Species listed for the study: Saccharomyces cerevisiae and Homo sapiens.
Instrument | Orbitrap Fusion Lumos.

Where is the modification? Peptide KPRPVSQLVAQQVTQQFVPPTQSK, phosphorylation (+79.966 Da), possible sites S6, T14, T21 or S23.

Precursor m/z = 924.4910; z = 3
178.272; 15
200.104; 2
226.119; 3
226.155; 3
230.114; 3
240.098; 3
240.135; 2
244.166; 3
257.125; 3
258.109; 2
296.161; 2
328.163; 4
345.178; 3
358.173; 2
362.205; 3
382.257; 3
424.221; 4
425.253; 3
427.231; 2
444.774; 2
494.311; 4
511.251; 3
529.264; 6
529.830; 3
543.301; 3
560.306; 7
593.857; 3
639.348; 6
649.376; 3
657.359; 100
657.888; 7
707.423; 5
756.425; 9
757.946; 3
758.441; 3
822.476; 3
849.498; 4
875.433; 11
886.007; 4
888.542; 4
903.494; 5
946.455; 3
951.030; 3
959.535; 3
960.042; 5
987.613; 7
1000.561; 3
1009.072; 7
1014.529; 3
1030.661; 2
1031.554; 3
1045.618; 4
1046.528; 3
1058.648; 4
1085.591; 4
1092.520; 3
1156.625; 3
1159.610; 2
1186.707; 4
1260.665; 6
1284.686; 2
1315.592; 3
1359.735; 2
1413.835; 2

S6 is the modified position, so the peptide reads KPRPVS[+79.9663]QLVAQQVTQQFVPPTQSK. For b9++ at 543.301, b9 at 1085.591 and y12 at 1359.735, S6 gives a match and placement on T14 gives none. Ion evidence (y5 at 560.306, y6 at 657.359 and y7 at 756.425) fits S6, not T21. The fragment evidence, y5 at 560.306, y6 at 657.359 and y7 at 756.425, agrees with S6 but not with S23.

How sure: 0.99
Labelled peaks:
mz,ion
657.359,y6
756.425,y7
657.888,b12-H3PO4++
1009.072,b18-H3PO4++
560.306,y5
987.613,b9-H3PO4
1260.665,y11
639.348,y6-H2O
903.494,y8
960.042,b17-H3PO4++ isotope
707.423,b13-H3PO4++
1186.707,b11-H3PO4
494.311,b9-H3PO4++
1085.591,b9
328.163,internal AQQ
886.007,b16-H3PO4++
888.542,b8-H3PO4
1058.648,b10-H3PO4
424.221,internal PPTQ
226.155,b2
511.251,internal PPTQS
382.257,b3
1156.625,b10
230.114,internal TQ
959.535,b17-H3PO4++
758.441,b14-H3PO4++ isotope
593.857,b11-H3PO4++
757.946,b14-H3PO4++
1031.554,y9
543.301,b9++
362.205,y3
1014.529,y9-NH3
529.830,b10-H3PO4++
257.125,internal QQ
345.178,y3-NH3
200.104,internal AQ
1359.735,y12
358.173,internal TQQ
444.774,b8-H3PO4++
1284.686,b11
296.161,internal PPT
1413.835,b13-H3PO4
1159.610,y10
427.231,internal VAQQ